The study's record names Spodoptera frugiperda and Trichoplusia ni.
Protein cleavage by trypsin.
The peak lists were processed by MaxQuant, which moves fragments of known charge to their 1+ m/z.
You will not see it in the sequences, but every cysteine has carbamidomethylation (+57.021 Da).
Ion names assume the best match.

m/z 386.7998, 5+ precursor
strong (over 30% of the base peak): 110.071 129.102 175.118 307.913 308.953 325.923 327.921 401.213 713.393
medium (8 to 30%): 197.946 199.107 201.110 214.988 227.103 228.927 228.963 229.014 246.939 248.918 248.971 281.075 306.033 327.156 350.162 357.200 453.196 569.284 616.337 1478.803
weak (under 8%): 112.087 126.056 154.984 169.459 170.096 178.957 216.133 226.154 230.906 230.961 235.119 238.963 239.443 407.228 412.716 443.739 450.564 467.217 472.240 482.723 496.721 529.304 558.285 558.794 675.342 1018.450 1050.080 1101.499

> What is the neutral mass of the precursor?
Result 1928.963 Da; calc: (m/z − 1.00728) × 5.

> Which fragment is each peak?
imm H 110.071; imm R-NH3 112.087; y1 175.118; y3²⁺ 201.110; b2 226.154; y6²⁺ 357.200; y3 401.213; y7-NH3²⁺ 412.716; y11³⁺ 450.564; int. PPEE 453.196; y4 529.304; y9²⁺ 558.285; y5 616.337; y11²⁺ 675.342; y6 713.393

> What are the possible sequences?
1) KPPEEPHHHQPSKPER - 0.99

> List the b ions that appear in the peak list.
b2.

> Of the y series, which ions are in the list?
y1, y3, y4, y5, y6, y9 and y11.

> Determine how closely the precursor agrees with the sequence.
Calculated m/z: 386.7994; error: +1.1 ppm.